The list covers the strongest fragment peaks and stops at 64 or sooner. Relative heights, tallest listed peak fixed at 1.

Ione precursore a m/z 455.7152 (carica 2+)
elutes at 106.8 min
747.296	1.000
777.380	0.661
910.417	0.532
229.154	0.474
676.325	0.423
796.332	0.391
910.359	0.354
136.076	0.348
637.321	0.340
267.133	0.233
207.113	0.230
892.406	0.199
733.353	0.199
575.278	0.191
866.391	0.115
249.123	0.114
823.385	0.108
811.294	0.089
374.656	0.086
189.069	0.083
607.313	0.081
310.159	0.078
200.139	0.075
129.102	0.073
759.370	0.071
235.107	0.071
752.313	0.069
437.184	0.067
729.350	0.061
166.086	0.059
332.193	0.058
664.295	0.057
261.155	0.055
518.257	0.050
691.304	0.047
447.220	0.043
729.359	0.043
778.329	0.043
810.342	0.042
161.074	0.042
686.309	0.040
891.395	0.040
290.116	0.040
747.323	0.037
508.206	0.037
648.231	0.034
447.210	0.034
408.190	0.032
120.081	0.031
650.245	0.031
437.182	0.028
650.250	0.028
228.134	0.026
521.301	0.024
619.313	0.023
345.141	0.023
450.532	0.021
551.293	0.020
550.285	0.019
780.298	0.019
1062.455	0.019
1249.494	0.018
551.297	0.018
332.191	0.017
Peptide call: YATGADANK
Est. probability: 99%
Lower-ranked matches: nothing close
Calculated mass: 909.4192 Da
Error: -3.7 ppm
Explained intensity: 33%
Taxon: Schaalia odontolytica
Precursor neutral mass: 909.416 Da
Specificity: one end was not made by the enzyme
Explained peaks: b8-17 at 747.296, y7 at 676.325, Y immonium at 136.076, a2 at 207.113, y6 at 575.278, y1-18 at 129.102, b2 at 235.107, y8-18 at 729.350, y3 at 332.193, y2 at 261.155, y5 at 518.257, y4 at 447.220, int(TGAD) at 345.141

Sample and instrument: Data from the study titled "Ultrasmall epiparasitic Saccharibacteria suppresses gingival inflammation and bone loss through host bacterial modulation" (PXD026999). The specimen is from Schaalia odontolytica. Experimental condition: material: cell wall; medium: brain heart infusion (BHI) broth; time: 24 h growth; extract: mutanolysin-released cell wall proteins. The digesting enzyme was trypsin. The peptides were measured on Orbitrap Fusion.